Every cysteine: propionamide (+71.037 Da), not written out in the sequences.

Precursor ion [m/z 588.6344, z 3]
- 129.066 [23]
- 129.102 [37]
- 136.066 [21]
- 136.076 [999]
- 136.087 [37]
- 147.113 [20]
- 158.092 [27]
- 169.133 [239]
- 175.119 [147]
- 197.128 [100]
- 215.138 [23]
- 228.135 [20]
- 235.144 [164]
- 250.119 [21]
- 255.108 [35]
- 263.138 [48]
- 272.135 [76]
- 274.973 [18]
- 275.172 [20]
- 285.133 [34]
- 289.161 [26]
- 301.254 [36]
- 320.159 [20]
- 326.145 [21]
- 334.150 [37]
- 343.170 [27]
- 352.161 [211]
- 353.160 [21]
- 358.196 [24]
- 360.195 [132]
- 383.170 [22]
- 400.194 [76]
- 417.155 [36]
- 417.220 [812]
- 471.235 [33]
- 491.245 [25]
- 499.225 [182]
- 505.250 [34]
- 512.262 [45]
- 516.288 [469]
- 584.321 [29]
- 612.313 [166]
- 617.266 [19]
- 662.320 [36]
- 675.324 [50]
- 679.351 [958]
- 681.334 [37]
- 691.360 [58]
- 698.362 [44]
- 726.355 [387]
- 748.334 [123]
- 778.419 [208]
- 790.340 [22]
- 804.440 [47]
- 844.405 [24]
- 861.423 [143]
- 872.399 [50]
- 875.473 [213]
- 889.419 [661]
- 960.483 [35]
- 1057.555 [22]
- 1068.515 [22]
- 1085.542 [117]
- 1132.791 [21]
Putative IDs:
#1 DVHFLNYPVYVGANR (99%)
Modifications: none | Molecular formula: C82H118N22O22 | Theoretical neutral mass: 1762.8791 Da | Precursor error: +1.3 ppm | Matched intensity: 89% | Bonds covered: 12 of 14 | Observed mass: 1762.881 Da
Ion assignments:
129.066 internal GA
136.076 imm(Y)
158.092 y1-NH3
169.133 internal PV-CO
175.119 y1
197.128 internal PV
228.135 internal LN
235.144 internal VY-CO
250.119 b4^2
263.138 internal VY
272.135 y2-NH3
285.133 internal HF
289.161 y2
320.159 internal YVG
334.150 b3-H2O
343.170 y3-NH3
352.161 b3
360.195 y3
400.194 y4-NH3
417.220 y4
471.235 a4
499.225 b4
512.262 internal HFLN
516.288 y5
584.321 a5
612.313 b5
662.320 y6-NH3
679.351 y6
698.362 y12-NH3^2
726.355 b6
778.419 y7
861.423 a7
872.399 b7-NH3
875.473 y8
889.419 b7
1068.515 b9-NH3
1085.542 b9

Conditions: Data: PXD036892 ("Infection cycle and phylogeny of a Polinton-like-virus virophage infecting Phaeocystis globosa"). Recorded for this sample: method: Q Exactive HF. Protease for the digest: trypsin. Fragmentation was carried out by HCD.